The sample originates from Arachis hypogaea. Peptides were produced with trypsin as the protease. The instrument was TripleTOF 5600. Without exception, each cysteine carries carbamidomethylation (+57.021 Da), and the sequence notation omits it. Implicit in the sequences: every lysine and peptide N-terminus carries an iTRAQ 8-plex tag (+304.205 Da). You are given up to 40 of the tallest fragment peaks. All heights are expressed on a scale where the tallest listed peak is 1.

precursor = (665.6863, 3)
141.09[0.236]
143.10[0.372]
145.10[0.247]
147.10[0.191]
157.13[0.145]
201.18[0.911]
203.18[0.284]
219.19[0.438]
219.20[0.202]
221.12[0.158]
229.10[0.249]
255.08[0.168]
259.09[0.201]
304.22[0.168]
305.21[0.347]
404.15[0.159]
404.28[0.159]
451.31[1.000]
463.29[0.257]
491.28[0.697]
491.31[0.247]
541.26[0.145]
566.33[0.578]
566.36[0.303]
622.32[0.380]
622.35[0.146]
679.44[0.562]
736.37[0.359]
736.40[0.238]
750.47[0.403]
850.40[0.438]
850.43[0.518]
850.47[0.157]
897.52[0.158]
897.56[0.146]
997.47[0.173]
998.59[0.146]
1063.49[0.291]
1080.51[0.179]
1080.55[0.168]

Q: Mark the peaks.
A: 305.21 (intact tag); 451.31 (y1); 463.29 (a1); 491.28 (b1); 566.33 (y2); 622.32 (b2); 679.44 (y3); 736.37 (b3); 750.47 (y4); 850.43 (b4); 897.52 (y5); 997.47 (b5); 998.59 (y6); 1080.51 (b6-H2O)

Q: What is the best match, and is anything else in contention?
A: {"WMNNFTFALDK": "99%"}

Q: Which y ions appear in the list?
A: y1, y2, y3, y4, y5 and y6.